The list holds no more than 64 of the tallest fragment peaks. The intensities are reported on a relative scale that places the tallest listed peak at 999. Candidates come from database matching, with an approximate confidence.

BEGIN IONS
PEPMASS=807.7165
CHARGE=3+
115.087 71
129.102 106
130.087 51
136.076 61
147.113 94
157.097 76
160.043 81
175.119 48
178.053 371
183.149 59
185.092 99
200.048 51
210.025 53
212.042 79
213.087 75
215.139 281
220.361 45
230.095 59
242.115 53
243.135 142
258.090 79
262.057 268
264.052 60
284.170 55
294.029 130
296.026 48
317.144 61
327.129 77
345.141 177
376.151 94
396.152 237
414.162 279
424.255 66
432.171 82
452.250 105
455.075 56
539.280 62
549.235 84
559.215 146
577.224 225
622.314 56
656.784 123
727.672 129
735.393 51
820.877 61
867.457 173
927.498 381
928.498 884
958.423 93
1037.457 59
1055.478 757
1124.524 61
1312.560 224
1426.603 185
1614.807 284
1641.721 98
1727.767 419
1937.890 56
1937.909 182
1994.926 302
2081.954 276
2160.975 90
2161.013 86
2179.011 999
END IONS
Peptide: LEPSGPISTINPC[+57.0215]PPC[+57.0215]KEC[+57.0215]HK, 99%
PTMs: carbamidomethylation on C13, carbamidomethylation on C16 and carbamidomethylation on C19
Calculated monoisotopic mass: 2420.1287 Da
Intensity explained: 48%
Bond coverage: 12 of 20
Measured neutral mass: 2420.128 Da
Stretches of unproven order: L1-E2, P6-I7, T9-I10, P12-C13, P15-C19
Peak annotations: 2179.011: y19, 1055.478: y8, 1727.767: y14, 1994.926: y17, 215.139: a2, 2081.954: y18, 1312.560: y10, 1426.603: y11, 1937.909: y16, 243.135: b2, 656.784: y10²⁺, 129.102: y1-H2O, 452.250: int(PSGPI), 185.092: int(PS), 147.113: y1, 958.423: y7, 2161.013: y19-H2O, 258.090: int(PC[+57.0215]), 157.097: int(PS-CO), 539.280: int(PSGPIS), 820.877: y13²⁺, 230.095: int(PC[+57.0215]-CO), 1037.457: y8-H2O, 284.170: y2, 242.115: int(PSG), 130.087: y1-NH3

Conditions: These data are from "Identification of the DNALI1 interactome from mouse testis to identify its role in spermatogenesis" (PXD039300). Taxonomy: Mus musculus. Sample details: material: testis; genotype: wild type; treatment: anti-DNALI1 immunoprecipitation; extract: anti-DNALI1 immunoprecipitate; method: Orbitrap Fusion HCD DDA. Protein cleavage by trypsin. Peaks come from MaxQuant's processed lists, in which most multiply charged fragments are given as 1+.